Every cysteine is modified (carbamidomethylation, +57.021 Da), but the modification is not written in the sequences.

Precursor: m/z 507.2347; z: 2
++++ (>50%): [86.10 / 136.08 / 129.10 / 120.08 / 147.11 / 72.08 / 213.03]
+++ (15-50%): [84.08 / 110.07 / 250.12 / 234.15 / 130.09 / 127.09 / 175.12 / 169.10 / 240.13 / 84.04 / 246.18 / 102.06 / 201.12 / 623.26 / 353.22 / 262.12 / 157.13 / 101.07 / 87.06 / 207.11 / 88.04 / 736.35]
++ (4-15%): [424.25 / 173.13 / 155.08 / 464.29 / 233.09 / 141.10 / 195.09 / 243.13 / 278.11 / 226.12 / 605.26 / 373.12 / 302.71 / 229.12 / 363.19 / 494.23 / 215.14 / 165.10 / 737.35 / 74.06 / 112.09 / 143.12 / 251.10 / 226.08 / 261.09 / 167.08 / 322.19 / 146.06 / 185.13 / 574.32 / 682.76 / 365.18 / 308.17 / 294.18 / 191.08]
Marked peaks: 84.04 is imm. E-H2O; 84.08 is imm. K-NH3; 86.10 is imm. L/I; 87.06 is a1; 102.06 is imm. E; 129.10 is y1-H2O; 130.09 is y1-NH3; 136.08 is imm. Y; 147.11 is y1; 234.15 is y2; 250.12 is a2; 261.09 is b2-NH3; 278.11 is b2; 363.19 is y3; 494.23 is y4; 605.26 is y5-H2O; 623.26 is y5; 736.35 is y6
Best match: NYLEMESK - 99%
Modifications: none
Chemical formula: C43H68N10O16S
Error: +1.3 ppm
Intensity explained: 45%
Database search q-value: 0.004
From protein: Probable arginine kinase F46H5.3 (F46H5.3, Q10454)
Residues: 184-191
Protein's organism: Caenorhabditis elegans
Precursor neutral mass: 1012.455 Da

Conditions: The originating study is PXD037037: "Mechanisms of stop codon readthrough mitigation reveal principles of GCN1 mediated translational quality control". The study covers Caenorhabditis elegans and Homo sapiens. The enzyme used for digestion was trypsin. How were the spectra acquired? On Q Exactive HF, using HCD.